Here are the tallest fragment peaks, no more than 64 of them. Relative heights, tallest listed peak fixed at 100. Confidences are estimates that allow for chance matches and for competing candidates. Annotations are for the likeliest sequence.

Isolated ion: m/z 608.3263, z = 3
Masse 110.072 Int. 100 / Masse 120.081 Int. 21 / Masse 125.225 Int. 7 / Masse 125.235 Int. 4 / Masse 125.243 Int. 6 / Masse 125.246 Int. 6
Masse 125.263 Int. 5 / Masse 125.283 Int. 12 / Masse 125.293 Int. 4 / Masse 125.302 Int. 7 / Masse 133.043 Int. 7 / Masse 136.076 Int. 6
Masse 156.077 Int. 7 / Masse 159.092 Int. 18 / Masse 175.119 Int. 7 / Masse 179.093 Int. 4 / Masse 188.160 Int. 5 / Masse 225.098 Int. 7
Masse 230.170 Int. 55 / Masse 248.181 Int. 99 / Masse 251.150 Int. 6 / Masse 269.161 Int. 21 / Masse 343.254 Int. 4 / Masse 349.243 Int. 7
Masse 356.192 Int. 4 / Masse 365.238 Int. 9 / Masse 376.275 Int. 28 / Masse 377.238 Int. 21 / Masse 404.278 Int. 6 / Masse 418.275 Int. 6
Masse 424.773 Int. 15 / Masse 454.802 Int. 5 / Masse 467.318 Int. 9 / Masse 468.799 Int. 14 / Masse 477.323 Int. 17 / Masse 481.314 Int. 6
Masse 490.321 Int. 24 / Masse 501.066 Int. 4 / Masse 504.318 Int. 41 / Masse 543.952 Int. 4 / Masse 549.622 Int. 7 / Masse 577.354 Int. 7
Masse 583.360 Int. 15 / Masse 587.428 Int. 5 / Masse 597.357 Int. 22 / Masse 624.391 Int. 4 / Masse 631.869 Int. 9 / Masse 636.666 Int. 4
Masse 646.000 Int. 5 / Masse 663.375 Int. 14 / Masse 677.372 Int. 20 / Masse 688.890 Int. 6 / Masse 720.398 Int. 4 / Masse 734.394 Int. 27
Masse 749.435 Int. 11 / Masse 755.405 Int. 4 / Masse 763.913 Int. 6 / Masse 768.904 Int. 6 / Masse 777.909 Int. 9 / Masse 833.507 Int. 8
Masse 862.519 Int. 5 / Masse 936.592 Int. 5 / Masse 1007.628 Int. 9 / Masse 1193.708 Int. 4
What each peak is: y2 = 269.161, y3 = 356.192, b1 = 587.428, b3++ = 418.275, b4 = 936.592, b4++ = 468.799, b5 = 1007.628, b5++ = 504.318, b6 = 1193.708, b6++ = 597.357, b7++ = 677.372, b8++ = 734.394, b9++ = 777.909, y2-H2O = 251.150, b9-H2O++ = 768.904, imm. H = 110.072, imm. F = 120.081, imm. C(cam) = 133.043, imm. W = 159.092, tag ion = 230.170
Suggested sequence: [+229.1629]-K[+229.1629]TFTAWC[+57.0215]NSHL [secure]
Elemental formula: C77[13C]8H129N19[15N]2O21S; Matched intensity: 47%; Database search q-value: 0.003; Neutral mass: 1821.957 Da

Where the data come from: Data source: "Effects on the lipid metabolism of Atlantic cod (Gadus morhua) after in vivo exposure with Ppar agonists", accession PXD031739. Species: Gadus morhua. Sample conditions: material: liver. The peptides result from digestion with trypsin. Fragmentation by HCD; spectra measured on Q Exactive.